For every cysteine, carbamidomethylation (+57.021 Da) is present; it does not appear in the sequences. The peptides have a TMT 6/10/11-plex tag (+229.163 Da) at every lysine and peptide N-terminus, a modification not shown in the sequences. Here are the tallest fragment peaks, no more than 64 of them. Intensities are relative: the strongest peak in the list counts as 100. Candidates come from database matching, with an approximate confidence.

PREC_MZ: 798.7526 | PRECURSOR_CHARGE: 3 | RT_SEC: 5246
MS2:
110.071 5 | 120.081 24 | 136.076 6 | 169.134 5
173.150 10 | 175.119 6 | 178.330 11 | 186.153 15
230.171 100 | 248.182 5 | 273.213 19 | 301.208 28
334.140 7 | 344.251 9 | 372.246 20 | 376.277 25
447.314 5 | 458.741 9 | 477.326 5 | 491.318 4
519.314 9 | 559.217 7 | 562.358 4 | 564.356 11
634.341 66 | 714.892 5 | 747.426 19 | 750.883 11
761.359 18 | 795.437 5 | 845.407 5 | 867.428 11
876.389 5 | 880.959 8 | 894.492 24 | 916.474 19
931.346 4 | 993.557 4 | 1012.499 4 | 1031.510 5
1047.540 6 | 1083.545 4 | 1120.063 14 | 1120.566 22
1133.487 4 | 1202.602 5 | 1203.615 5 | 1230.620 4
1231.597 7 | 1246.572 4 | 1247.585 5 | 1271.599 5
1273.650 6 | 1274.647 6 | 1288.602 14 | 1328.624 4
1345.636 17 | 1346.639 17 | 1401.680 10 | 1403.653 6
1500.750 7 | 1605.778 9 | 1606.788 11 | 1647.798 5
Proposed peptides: unknown
Observed mass: 2393.236 Da

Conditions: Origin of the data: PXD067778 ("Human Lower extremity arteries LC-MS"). The sample was obtained from Homo sapiens. Recorded for this sample: material: lower extremity artery. Digestion: trypsin. Instrument: TripleTOF 5600; fragmentation: HCD.